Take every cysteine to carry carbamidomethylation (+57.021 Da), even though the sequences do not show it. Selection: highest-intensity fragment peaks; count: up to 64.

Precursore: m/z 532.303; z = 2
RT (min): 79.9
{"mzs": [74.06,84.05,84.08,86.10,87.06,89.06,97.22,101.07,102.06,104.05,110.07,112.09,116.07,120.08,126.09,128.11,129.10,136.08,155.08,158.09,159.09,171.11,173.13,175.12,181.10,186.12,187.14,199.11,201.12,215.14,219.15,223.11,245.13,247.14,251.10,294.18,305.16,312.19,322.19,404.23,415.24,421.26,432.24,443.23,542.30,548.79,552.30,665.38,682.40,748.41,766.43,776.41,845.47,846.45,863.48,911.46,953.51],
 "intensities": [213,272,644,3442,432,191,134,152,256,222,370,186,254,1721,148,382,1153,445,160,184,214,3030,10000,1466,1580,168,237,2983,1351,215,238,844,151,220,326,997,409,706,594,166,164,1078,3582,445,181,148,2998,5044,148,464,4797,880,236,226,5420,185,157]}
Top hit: SIPTLMVFR
Chance of being right: 99%
Modifications: none
Elemental formula: C49H82N12O12S
Matched intensity: 86%
Measured neutral mass: 1062.591 Da
Annotated peaks: 74.06 Imm-T; 86.10 Imm-L/I; 104.05 Imm-M; 112.09 Imm-R-NH3; 120.08 Imm-F; 158.09 y1-NH3+; 171.11 internal PT-CO; 173.13 a2+; 175.12 y1+; 181.10 internal PT-H2O; 187.14 internal TL-CO; 199.11 internal PT; 201.12 b2+; 215.14 internal TL; 219.15 internal VF-CO; 245.13 internal LM; 247.14 internal VF; 294.18 internal IPT-H2O; 305.16 y2-NH3+; 312.19 internal IPT; 322.19 y2+; 404.23 y3-NH3+; 421.26 y3+; 432.24 y7++; 443.23 internal PTLM; 542.30 internal PTLMV; 552.30 y4+; 665.38 y5+; 766.43 y6+; 845.47 y7-H2O+; 846.45 y7-NH3+; 863.48 y7+

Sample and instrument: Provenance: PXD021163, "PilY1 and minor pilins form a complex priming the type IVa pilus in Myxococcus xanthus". Taxonomy: Myxococcus xanthus DK 1622. The peptides result from digestion with trypsin. Instrument of acquisition: Q Exactive.